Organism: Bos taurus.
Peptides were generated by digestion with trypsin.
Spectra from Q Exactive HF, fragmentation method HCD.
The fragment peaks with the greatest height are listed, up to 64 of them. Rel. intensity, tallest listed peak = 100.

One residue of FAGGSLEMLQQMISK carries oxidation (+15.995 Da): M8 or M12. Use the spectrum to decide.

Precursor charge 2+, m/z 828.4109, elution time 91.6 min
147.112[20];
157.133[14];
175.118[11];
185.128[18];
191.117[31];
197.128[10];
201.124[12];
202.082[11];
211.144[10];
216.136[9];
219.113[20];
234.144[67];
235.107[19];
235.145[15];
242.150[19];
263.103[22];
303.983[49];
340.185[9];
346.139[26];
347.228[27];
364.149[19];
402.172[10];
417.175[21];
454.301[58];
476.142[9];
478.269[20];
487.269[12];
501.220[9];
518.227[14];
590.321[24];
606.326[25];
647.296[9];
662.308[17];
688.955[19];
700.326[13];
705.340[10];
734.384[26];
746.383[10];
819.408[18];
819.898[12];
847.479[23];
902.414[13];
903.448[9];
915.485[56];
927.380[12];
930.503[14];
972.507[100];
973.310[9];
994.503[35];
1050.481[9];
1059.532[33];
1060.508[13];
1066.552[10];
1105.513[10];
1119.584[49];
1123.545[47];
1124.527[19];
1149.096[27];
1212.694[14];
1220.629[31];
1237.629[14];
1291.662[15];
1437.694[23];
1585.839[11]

So it is M8: FAGGSLEM[+15.9949]LQQMISK. What is seen for y4 at 478.269, y5 at 606.326 and y6 at 734.384 fits M8 and does not fit M12.

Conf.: 99%
Fragment assignments: 234.144 y2, 1123.545 y9, 994.503 y8, 191.117 a2, 347.228 y3, 734.384 y6, 606.326 y5, 1437.694 y13, 478.269 y4, 147.112 y1, 219.113 b2, 819.408 parent-H2O++, 662.308 b7, 518.227 internal EM[+15.9949]LQ, 930.503 y8-CH4SO, 819.898 parent-NH3++, 202.082 internal GGS, 402.172 b5-H2O, 1050.481 b10, 216.136 y2-H2O
Probable co-eluting peptide: DFTATFGPLDSLNTR/2 at m/z 827.91, with 175.118 y1, 263.103 b2, 364.149 b3, 590.321 y5, 915.485 y8, 972.507 y9, 1220.629 y11, 1291.662 y12